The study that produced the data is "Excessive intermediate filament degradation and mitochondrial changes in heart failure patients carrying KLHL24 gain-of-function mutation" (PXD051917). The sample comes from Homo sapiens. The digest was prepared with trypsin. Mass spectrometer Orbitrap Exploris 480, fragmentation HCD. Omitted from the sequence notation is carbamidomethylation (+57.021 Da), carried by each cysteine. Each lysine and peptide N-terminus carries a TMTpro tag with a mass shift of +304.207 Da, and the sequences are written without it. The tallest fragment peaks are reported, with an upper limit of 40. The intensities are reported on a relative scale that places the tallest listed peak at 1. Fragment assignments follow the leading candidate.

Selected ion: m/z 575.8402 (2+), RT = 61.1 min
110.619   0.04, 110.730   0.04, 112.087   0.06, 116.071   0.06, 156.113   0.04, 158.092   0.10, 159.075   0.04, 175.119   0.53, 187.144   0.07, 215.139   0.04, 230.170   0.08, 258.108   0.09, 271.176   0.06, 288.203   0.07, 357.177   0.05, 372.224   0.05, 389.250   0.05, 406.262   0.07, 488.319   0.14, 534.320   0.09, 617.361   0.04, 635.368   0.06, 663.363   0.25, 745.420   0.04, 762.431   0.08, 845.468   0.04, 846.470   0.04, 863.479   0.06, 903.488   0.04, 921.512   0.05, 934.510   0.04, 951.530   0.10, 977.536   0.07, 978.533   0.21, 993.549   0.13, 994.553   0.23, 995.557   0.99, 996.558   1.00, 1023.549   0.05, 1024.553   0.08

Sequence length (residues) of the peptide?
It contains 7 residues.

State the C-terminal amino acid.
Arginine [R].

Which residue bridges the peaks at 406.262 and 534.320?
Subtraction gives 128.058, which matches the residue mass of glutamine (Q) (128.059).

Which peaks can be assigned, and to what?
y(1) +R at 175.119 | y(2) +L at 288.203 | y(3) +T at 389.250 | y(4) +V at 488.319 | y(5) +E at 617.361 | y(6) +Q at 745.420 | b(1) +T at 406.262 | b(2) +Q at 534.320 | b(3) +E at 663.363 | b(4) +V at 762.431 | b(5) +T at 863.479 | y(1)-NH3 at 158.092 | y(2)-NH3 at 271.176 | y(3)-NH3 at 372.224 | b(5)-H2O at 845.468 | a(3) at 635.368 | internal QEV at 357.177 | imm(R-NH3) at 112.087

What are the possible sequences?
TQEVTLR
P(correct): 0.99
Next best: -